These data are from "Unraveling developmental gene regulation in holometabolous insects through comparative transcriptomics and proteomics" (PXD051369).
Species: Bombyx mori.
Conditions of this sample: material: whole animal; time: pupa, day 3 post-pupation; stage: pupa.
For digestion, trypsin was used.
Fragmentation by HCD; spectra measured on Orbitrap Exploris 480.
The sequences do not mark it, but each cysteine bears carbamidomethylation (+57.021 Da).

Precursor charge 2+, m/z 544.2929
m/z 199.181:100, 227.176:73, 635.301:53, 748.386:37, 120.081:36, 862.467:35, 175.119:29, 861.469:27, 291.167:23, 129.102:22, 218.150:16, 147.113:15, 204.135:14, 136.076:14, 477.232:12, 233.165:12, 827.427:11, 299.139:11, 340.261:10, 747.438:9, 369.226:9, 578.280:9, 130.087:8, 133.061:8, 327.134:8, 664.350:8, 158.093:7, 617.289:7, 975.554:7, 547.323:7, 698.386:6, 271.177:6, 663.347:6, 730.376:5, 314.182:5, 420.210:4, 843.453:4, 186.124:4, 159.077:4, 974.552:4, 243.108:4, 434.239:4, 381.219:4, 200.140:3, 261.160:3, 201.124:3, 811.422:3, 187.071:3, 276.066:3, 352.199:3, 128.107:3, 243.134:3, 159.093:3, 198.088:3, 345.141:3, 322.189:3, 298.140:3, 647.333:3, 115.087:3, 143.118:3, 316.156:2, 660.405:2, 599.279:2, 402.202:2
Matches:
  FLESLEPPR	75%
  other	25%
Measured neutral mass: 1086.571 Da
Peak labels:
Imm-F: 120.081
y1-NH3: 158.093
y1: 175.119
a2: 233.165
b2: 261.160
y3-NH3: 352.199
y3: 369.226
b4: 477.232
y6: 698.386
y7: 827.427